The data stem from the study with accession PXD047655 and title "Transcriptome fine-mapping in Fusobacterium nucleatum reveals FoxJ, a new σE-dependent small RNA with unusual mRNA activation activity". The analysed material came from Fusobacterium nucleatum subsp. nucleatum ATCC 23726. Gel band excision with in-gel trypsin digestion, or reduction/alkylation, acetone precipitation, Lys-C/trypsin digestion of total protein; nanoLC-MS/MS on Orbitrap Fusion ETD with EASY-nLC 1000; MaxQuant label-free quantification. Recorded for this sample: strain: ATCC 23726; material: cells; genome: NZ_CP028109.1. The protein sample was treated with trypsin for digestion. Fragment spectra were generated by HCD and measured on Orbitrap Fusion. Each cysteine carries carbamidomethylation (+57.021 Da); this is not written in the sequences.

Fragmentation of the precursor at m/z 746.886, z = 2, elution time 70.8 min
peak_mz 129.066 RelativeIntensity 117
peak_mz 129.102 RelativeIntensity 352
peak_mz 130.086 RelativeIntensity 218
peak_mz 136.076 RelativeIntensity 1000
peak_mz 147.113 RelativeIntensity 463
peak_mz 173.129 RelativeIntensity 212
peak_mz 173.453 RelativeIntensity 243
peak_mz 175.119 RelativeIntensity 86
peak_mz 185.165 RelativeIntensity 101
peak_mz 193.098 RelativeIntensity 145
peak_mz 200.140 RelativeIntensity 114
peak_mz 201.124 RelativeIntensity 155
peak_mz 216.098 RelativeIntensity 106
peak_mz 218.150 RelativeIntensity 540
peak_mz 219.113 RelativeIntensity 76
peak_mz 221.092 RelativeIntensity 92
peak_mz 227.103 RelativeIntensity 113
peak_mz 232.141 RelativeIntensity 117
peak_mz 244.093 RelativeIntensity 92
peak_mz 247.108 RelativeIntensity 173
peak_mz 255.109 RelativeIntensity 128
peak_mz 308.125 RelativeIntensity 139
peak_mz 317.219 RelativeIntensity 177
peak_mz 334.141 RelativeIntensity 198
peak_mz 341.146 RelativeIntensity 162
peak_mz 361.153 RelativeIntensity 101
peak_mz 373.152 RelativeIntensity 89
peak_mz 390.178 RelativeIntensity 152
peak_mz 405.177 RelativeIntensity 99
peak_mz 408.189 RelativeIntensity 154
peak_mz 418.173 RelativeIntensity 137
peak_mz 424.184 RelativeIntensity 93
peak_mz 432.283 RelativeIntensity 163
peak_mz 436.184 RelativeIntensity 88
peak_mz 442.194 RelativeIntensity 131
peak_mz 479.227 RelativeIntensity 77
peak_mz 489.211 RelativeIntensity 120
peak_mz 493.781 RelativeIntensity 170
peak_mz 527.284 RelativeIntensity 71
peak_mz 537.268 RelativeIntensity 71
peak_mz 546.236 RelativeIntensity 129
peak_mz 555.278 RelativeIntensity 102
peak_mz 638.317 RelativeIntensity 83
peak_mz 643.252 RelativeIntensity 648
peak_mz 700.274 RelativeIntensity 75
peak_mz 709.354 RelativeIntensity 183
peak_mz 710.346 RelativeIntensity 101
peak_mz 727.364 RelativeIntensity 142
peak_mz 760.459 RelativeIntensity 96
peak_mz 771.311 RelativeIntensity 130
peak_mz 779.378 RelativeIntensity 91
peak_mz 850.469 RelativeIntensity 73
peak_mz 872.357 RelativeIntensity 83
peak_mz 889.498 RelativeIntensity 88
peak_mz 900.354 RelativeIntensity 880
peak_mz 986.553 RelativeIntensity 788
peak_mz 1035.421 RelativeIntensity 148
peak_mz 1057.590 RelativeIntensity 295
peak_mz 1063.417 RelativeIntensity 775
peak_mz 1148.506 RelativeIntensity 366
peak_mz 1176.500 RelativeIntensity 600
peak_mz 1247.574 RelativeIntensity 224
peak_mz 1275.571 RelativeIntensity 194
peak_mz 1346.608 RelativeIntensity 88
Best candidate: GASGYAPENTLTAIK
Match confidence: likely, 80%
Competing matches: GASGYAPENTLTIAK [unlikely, 20%]
The peaks leave doubt about the order of one residue pair.
Measured neutral mass: 1491.757 Da
Fragment ions (best match):
129.07	b2
129.10	y1-H2O
130.09	y1-NH3
136.08	immonium Y
147.11	y1
216.10	b3
255.11	b4-H2O
308.13	int(SGY)
341.15	int(PEN)
408.19	a5
418.17	b5-H2O
432.28	y4
436.18	b5
442.19	int(PENT)
489.21	b6-H2O
493.78	y9 2+
555.28	int(PENTL)
760.46	y7
889.50	y8
986.55	y9
1057.59	y10